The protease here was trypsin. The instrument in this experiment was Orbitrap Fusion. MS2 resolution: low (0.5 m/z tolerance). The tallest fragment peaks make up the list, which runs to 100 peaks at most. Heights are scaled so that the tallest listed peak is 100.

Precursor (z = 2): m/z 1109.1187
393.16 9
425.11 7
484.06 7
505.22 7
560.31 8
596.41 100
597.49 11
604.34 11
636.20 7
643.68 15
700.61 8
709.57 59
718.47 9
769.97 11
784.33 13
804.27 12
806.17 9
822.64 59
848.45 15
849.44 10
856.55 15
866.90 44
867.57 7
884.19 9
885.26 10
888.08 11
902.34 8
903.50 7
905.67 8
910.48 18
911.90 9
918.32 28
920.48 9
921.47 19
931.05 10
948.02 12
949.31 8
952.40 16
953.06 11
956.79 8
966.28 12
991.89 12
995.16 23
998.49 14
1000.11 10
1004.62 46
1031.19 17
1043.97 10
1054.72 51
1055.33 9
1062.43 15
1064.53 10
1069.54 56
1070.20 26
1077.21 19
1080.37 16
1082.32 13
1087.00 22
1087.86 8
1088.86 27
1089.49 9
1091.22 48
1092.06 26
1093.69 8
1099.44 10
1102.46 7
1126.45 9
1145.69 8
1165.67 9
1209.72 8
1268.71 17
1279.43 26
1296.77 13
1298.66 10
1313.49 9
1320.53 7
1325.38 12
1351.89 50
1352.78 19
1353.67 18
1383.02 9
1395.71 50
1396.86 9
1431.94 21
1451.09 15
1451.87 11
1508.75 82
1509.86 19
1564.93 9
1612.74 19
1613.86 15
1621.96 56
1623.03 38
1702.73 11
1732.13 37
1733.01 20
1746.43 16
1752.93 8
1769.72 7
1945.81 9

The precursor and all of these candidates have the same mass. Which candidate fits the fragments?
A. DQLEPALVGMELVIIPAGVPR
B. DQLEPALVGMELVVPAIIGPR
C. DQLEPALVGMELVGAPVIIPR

Answer: A

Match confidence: 0.99
What each peak is: y6 = 596.41, y8 = 822.64, y7 = 709.57, b15 = 1621.96, b10 = 1054.72, y13 = 1351.89, b13 = 1395.71, y17^2 = 866.90, b15 13C = 1623.03, y17 = 1732.13, y17 13C = 1733.01, y13 13C = 1352.78, a12 = 1268.71, y14 = 1451.09, b12 = 1296.77, y6 13C = 597.49, b11-H2O = 1165.67, b13 13C = 1396.86, b9-H2O = 905.67